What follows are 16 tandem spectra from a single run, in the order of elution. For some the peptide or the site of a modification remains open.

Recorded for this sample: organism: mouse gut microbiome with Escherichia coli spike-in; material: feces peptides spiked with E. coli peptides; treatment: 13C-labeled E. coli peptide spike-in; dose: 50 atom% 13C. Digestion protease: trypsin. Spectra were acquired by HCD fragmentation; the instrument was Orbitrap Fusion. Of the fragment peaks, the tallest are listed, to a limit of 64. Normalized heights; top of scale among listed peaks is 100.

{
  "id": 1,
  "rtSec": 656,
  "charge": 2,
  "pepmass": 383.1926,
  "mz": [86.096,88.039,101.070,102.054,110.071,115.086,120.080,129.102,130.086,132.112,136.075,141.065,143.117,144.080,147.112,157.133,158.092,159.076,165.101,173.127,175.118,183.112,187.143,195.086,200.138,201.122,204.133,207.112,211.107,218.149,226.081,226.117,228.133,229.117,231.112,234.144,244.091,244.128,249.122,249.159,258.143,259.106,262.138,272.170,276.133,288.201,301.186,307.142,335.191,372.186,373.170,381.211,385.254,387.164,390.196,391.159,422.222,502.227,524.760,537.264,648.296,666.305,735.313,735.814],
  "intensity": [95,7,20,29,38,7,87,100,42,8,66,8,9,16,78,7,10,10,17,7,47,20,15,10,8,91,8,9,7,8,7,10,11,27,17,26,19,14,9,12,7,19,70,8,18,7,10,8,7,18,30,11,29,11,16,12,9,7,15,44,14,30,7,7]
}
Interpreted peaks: nothing assigned
Top candidate: not identified

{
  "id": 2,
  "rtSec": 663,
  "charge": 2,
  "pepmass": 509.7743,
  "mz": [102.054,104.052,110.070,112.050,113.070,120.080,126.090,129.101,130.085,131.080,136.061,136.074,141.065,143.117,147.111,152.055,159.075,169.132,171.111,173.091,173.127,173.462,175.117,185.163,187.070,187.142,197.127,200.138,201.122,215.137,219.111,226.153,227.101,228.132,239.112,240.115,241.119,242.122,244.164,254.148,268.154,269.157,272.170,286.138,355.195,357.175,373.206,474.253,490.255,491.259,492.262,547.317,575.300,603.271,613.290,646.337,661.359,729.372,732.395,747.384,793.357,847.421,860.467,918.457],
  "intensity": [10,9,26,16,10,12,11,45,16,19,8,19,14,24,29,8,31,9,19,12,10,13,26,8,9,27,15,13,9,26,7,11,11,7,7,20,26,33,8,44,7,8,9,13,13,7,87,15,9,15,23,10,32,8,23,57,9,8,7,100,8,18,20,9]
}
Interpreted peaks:
147.11  y1
474.25  y4
575.30  y5
747.38  y7
860.47  y8
159.08  b2
373.21  b4
646.34  b7
129.10  y1-H2O
130.09  y1-NH3
729.37  y7-H2O
141.07  b2-H2O
254.15  b3-H2O
355.20  b4-H2O
131.08  a2
244.16  a3
173.09  internal TA
187.14  internal TI-CO
197.13  internal TI-H2O
215.14  internal TI
227.10  internal PE
102.05  immonium E
Top candidate: GTITATTPEK (98%)
PTMs: none
Formula: C43H75N11O17
Precursor error: -0.2 ppm
Share of listed intensity explained: 54%

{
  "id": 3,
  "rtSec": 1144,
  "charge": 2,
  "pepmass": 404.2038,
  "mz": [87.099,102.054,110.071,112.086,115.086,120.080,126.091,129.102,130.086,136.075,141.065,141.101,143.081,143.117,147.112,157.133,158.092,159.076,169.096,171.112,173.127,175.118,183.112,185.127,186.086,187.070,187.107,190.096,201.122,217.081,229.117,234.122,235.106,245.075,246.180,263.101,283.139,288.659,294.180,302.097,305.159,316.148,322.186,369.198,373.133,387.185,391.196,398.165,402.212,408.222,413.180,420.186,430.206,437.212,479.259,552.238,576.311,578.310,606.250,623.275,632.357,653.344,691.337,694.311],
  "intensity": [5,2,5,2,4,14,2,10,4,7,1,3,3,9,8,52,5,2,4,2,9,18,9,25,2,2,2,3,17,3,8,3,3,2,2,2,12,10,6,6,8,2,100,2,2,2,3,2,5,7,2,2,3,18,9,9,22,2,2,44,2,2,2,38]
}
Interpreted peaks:
175.12  y1
322.19  y2
437.21  y3
552.24  y4
623.28  y5
694.31  y6
185.13  b2
158.09  y1-NH3
305.16  y2-NH3
420.19  y3-NH3
606.25  y5-NH3
157.13  a2
115.09  internal AA-CO
143.08  internal AA
159.08  internal AD-CO
187.07  internal AD
235.11  internal DF-CO
263.10  internal DF
302.10  internal ADD
373.13  internal AADD
112.09  immonium R-NH3
120.08  immonium F
Top candidate: LAADDFR (95%)
PTMs: none
Formula: C35H54N10O12
Precursor error: +1.0 ppm
Share of listed intensity explained: 62%

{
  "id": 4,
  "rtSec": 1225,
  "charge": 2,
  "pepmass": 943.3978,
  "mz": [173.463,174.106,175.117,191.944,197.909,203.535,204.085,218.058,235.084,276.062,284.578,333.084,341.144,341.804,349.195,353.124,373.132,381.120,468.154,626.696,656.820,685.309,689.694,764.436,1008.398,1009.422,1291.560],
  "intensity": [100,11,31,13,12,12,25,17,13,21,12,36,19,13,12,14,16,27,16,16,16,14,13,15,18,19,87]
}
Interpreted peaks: nothing assigned
Top candidate: none found

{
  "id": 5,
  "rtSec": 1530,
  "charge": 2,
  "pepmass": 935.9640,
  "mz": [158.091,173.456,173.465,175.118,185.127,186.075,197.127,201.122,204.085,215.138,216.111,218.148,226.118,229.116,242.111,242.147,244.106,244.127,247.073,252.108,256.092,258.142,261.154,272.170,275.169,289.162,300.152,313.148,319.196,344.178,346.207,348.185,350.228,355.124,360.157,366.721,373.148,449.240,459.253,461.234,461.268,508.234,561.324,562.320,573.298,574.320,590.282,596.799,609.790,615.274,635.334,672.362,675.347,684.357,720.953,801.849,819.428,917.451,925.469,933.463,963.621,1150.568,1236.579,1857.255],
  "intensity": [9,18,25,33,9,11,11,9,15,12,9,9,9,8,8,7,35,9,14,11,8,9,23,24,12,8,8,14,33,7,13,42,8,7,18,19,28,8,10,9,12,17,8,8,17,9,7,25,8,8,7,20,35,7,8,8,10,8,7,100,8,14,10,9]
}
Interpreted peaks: nothing assigned
Top candidate: not identified

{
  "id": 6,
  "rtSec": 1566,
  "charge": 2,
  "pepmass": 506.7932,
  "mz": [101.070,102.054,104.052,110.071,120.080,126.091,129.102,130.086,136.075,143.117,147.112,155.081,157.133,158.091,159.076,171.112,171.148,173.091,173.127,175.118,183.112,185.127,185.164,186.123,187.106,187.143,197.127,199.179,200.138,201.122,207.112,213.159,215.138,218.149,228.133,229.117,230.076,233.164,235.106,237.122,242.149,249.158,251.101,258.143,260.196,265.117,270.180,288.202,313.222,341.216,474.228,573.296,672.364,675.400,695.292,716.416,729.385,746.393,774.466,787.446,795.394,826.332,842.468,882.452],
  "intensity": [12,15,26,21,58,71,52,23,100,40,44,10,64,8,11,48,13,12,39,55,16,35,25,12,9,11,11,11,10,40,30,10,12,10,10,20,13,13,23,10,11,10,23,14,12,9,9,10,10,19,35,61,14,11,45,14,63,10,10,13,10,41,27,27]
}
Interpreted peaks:
175.12  y1
474.23  y4
573.30  y5
672.36  y6
729.39  y7
842.47  y8
171.11  b2
341.22  b4
158.09  y1-NH3
143.12  a2
313.22  a4
242.15  internal ALG
270.18  internal LGV
Top candidate: VALGVVSPDR (95%)
PTMs: none
Formula: C44H77N13O14
Precursor error: +0.5 ppm
Share of listed intensity explained: 26%

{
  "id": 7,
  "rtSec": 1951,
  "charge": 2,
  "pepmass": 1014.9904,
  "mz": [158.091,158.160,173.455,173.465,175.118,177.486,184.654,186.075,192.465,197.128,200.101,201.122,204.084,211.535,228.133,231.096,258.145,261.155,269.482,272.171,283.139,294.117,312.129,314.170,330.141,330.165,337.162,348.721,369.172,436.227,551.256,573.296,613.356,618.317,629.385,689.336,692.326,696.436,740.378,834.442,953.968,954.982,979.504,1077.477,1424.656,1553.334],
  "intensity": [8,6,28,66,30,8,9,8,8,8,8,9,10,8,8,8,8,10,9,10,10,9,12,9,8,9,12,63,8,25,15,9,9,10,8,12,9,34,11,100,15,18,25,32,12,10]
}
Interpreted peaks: nothing assigned
Top candidate: unidentified

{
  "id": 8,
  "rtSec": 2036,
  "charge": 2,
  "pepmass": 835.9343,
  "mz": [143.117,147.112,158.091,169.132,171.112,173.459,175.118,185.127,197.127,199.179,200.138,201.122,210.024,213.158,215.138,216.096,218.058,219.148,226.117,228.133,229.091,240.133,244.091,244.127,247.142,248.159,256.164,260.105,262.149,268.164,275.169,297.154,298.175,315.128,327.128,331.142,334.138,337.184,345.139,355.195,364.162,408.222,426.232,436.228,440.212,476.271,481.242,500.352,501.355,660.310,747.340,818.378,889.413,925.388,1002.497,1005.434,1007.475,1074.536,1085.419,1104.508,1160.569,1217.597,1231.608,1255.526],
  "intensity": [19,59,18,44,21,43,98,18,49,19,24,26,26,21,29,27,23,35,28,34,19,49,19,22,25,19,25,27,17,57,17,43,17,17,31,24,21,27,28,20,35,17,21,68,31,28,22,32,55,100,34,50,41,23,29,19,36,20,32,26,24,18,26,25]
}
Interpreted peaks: nothing assigned
Top candidate: none found

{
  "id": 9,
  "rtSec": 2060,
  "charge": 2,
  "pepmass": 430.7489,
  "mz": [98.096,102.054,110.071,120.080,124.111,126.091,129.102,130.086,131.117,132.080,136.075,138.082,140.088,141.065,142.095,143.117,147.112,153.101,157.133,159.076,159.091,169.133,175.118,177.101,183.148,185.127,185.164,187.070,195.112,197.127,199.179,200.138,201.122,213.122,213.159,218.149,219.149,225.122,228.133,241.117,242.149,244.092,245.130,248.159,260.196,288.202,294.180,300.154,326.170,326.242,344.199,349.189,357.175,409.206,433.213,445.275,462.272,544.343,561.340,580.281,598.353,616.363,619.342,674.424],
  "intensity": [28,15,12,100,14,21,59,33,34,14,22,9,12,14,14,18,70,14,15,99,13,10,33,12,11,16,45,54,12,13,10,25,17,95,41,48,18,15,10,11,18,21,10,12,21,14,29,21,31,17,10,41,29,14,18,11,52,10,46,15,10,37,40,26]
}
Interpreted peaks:
147.11  y1
218.15  y2
349.19  y3
462.27  y4
561.34  y5
674.42  y6
187.07  b2
300.15  b3
129.10  y1-H2O
130.09  y1-NH3
200.14  y2-H2O
201.12  y2-NH3
159.08  a2
326.24  internal LVL
344.20  internal VLM
Top candidate: DALVLMAK (95%)
PTMs: none
Formula: C38H69N9O11S
Precursor error: -0.6 ppm
Share of listed intensity explained: 37%

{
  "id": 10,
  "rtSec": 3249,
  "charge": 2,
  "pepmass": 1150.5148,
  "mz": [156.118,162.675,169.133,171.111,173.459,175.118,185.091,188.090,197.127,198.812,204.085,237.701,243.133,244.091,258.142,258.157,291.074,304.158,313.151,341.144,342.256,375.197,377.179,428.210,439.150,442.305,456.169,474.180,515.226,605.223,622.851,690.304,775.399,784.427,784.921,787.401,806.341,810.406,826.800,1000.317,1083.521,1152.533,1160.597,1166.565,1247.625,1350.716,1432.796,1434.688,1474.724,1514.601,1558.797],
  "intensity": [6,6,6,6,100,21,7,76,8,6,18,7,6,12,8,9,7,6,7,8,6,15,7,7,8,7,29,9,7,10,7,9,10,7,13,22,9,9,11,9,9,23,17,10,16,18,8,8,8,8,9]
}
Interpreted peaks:
175.12  y1
304.16  y2
375.20  y3
787.40  y7
1160.60  y10
1247.63  y11
474.18  b4
605.22  b5
341.14  b3-H2O
456.17  b4-H2O
428.21  internal QVAE
Top candidate: ETQDMFDADSPLYGQQVAER (90%)
PTMs: none
Formula: C97H146N26O37S
Precursor error: +3.8 ppm
Share of listed intensity explained: 24%

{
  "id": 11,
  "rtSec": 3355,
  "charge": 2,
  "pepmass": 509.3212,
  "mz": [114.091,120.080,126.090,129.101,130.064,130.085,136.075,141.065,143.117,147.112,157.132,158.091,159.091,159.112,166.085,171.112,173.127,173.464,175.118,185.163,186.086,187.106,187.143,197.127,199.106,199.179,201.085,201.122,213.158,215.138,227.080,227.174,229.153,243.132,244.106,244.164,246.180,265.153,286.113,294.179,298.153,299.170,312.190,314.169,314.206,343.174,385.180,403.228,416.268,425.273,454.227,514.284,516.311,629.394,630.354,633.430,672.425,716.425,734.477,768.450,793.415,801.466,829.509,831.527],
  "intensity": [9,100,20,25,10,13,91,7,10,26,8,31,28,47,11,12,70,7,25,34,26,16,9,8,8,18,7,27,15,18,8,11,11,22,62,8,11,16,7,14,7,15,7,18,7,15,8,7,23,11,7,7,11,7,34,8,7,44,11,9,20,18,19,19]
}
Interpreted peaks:
147.11  y1
294.18  y2
633.43  y5
734.48  y6
831.53  y7
416.27  y7^2
187.11  b2
129.10  y1-H2O
130.09  y1-NH3
159.11  a2
312.19  internal PTL
425.27  internal PTLI
120.08  immonium F
Top candidate: SVPTLIIFK (85%); alternatively something else (15%)
PTMs: none
Formula: C50H84N10O12
Precursor error: +0.8 ppm
Share of listed intensity explained: 26%
Likely co-fragmented peptide: SIIEAAFYGNNVVK (3+, m/z 508.94): b2 201.12, y2 246.18, b3 314.21, b5 514.28, y6 630.35, y7 793.42

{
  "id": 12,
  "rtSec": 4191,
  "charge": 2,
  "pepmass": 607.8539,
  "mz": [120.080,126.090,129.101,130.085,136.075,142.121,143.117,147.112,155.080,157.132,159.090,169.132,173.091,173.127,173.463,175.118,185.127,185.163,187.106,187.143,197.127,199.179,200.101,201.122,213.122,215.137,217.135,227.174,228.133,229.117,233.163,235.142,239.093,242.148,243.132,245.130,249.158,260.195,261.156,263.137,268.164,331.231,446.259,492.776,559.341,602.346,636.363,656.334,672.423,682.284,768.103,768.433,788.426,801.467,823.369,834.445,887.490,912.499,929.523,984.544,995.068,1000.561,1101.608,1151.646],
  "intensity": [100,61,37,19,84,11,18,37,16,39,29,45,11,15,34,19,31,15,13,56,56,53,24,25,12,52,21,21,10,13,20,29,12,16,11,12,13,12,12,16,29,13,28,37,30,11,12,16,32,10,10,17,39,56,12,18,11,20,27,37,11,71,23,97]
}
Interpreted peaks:
147.11  y1
261.16  y2
602.35  y5
1000.56  y9
1101.61  y10
215.14  b2
129.10  y1-H2O
130.09  y1-NH3
197.13  b2-H2O
187.14  a2
Top candidate: ITIIDGLDINK (90%)
PTMs: none
Formula: C54H95N13O18
Precursor error: +1.2 ppm
Share of listed intensity explained: 21%

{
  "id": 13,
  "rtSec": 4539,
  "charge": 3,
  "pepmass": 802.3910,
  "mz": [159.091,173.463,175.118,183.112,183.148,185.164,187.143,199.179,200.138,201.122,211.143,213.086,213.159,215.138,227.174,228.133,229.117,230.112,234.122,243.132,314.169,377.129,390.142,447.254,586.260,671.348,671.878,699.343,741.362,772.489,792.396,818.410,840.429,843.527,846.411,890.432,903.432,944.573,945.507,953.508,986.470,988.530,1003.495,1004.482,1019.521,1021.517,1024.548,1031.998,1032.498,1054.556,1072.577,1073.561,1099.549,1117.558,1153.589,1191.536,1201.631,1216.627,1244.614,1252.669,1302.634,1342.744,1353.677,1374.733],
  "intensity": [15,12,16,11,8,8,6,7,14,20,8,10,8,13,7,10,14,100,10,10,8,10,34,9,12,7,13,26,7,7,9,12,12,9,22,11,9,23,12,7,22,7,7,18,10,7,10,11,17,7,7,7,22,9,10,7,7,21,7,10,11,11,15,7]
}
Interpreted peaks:
175.12  y1
840.43  y7
953.51  y8
1024.55  y9
1153.59  y10
890.43  y16^2
1032.00  y18^2
228.13  b2
200.14  a2
159.09  immonium W
1032.50  y18^2 M+1
Top candidate: QVDPWGGSYYVEALTNEIAHR (90%)
PTMs: none
Formula: C108H157N29O34
Precursor error: +2.7 ppm
Share of listed intensity explained: 16%

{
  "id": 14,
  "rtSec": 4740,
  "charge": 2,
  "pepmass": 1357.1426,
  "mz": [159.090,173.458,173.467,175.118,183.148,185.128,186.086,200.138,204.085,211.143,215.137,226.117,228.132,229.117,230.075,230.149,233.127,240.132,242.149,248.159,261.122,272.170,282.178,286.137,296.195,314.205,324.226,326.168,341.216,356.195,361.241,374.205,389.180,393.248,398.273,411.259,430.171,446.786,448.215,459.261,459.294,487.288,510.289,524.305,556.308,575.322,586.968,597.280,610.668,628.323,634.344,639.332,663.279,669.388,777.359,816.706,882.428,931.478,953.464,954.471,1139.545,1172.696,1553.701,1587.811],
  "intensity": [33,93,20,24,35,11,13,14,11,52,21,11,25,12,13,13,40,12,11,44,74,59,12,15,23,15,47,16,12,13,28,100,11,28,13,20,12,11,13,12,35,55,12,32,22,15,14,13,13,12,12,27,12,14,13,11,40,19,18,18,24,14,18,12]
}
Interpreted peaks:
248.16  y2
361.24  y3
524.31  y4
639.33  y5
882.43  y7
953.46  y8
1139.55  y9
261.12  b2
374.21  b3
487.29  b4
931.48  b8
230.15  y2-H2O
356.20  b3-H2O
556.31  b5-H2O
669.39  b6-H2O
233.13  a2
459.29  a4
286.14  internal DGL
296.20  internal IIS-H2O
314.21  internal IIS
324.23  internal PII
411.26  internal PIIS
430.17  internal DWAG
159.09  immonium W
954.47  y8 M+1
Top candidate: YPIISIEDGLDQDDWAGWDYLTK (99%)
PTMs: none
Formula: C125H177N27O41
Precursor error: +4.1 ppm
Share of listed intensity explained: 52%

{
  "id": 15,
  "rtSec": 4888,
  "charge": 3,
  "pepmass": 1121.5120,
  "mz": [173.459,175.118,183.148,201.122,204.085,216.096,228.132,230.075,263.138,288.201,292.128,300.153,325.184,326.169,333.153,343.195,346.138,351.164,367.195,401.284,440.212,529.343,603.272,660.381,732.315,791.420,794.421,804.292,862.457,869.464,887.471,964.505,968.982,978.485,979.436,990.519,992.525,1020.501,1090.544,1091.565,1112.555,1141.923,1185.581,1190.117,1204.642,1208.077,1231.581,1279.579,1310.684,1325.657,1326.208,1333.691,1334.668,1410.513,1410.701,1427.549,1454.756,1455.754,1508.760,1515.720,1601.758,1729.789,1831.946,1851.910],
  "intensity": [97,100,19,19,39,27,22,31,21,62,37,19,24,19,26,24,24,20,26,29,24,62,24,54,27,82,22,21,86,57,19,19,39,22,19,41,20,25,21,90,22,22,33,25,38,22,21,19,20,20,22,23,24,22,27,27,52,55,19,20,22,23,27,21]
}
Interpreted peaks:
175.12  y1
288.20  y2
401.28  y3
529.34  y4
660.38  y5
791.42  y6
862.46  y7
990.52  y8
1091.57  y9
1204.64  y10
1333.69  y11
1427.55  b12
804.29  b7-NH3
1410.51  b12-NH3
325.18  internal LTQ-H2O
326.17  internal PID
343.20  internal LTQ
440.21  internal PIDN
603.27  internal PIDNY
732.32  internal PIDNYE
Top candidate: GDYQNGWDTDQFPIDNYELTQAMMQIIR (90%)
PTMs: none
Formula: C147H216N38O49S2
Precursor error: +3.6 ppm
Share of listed intensity explained: 42%

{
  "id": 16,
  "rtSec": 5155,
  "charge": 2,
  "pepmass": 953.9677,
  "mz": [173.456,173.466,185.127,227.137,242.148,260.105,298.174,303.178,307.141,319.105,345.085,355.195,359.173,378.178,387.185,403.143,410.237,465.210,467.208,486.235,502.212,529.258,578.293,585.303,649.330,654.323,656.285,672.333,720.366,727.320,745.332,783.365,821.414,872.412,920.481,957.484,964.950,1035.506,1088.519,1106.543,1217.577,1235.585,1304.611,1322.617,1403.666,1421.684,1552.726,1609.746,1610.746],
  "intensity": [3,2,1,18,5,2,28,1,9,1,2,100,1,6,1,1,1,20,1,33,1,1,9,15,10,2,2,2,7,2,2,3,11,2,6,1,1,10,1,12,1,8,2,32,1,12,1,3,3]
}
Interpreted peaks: nothing assigned
Top candidate: unidentified